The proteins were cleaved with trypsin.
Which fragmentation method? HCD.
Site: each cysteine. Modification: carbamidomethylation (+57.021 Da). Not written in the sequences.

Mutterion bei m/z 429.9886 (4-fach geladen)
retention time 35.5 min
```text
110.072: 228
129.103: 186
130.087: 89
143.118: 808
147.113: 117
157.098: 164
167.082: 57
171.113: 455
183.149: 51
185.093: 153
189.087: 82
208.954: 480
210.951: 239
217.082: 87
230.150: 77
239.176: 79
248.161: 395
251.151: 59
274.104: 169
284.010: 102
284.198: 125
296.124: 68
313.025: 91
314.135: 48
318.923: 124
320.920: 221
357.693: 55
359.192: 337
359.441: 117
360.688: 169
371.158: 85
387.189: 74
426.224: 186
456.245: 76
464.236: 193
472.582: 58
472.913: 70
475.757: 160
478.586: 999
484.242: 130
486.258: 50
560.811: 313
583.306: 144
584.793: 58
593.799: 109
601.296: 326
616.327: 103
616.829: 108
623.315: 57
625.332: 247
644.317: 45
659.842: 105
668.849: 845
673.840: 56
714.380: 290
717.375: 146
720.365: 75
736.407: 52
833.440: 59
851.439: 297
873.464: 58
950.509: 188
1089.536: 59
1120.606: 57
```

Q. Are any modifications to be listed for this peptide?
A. No reportable modification.

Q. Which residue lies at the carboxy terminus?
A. Lysine [K].

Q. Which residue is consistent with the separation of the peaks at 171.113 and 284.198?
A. The spacing comes out at 113.085. That corresponds to leucine or isoleucine (L/I), residue mass 113.084.

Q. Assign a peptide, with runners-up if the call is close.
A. {"GLLPSEGIVHLHSETK": "99%"}

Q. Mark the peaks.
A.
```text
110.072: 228 imm. H
129.103: 186 y(1)-18
130.087: 89 y(1)-17
143.118: 808 a(2)
147.113: 117 y(1)
157.098: 164 internal-PS-28
167.082: 57 internal-PS-18
171.113: 455 b(2)
183.149: 51 unknown
185.093: 153 internal-PS
189.087: 82 internal-SE-28
208.954: 480 unknown
210.951: 239 unknown
217.082: 87 internal-SE
230.150: 77 y(2)-18
239.176: 79 unknown
248.161: 395 y(2)
251.151: 59 internal-HL
274.104: 169 internal-SEG
284.010: 102 unknown
284.198: 125 b(3)
296.124: 68 internal-PSE-18
313.025: 91 unknown
314.135: 48 internal-PSE
318.923: 124 unknown
320.920: 221 unknown
357.693: 55 y(6)(2+)
359.192: 337 y(3)-18
359.441: 117 unknown
360.688: 169 unknown
371.158: 85 internal-PSEG
387.189: 74 internal-SEGI
426.224: 186 y(7)(2+)
456.245: 76 unknown
464.236: 193 y(4)
472.582: 58 unknown
472.913: 70 unknown
475.757: 160 y(8)(2+)
478.586: 999 y(13)(3+)
484.242: 130 internal-PSEGI
486.258: 50 unknown
560.811: 313 y(10)(2+)
583.306: 144 internal-PSEGIV
584.793: 58 unknown
593.799: 109 unknown
601.296: 326 y(5)
616.327: 103 y(11)-18(2+)
616.829: 108 y(11)-18(2+)+i
623.315: 57 unknown
625.332: 247 y(11)(2+)
644.317: 45 unknown
659.842: 105 y(12)-18(2+)
668.849: 845 y(12)(2+)
673.840: 56 unknown
714.380: 290 y(6)
717.375: 146 y(13)(2+)
720.365: 75 unknown
736.407: 52 unknown
833.440: 59 unknown
851.439: 297 y(7)
873.464: 58 unknown
950.509: 188 y(8)
1089.536: 59 unknown
1120.606: 57 y(10)
```